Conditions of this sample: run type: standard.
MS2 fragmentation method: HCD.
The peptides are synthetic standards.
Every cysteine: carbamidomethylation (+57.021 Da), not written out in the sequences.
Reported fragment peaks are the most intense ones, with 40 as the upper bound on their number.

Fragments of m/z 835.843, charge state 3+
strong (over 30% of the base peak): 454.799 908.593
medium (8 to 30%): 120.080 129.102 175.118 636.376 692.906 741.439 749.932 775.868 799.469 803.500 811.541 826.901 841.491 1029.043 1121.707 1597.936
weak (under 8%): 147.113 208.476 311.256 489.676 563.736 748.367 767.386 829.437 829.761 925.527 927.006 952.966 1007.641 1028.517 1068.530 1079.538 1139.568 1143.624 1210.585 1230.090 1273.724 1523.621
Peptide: KPYIVKNVTDLLNVPPLLISIR
Probability correct: 0.90
Modifications: none; Calculated monoisotopic mass: 2504.5094 Da; Intensity explained: 54%; Backbone bonds with an ion: 6 of 21
Assigned peaks:
y1: 175.118
y8^2+: 454.799
b11^2+: 636.376
b12^2+: 692.906
b13^2+: 749.932
b14^2+: 799.469
y7: 811.541
y8: 908.593
y9: 1007.641
y10: 1121.707
b14: 1597.936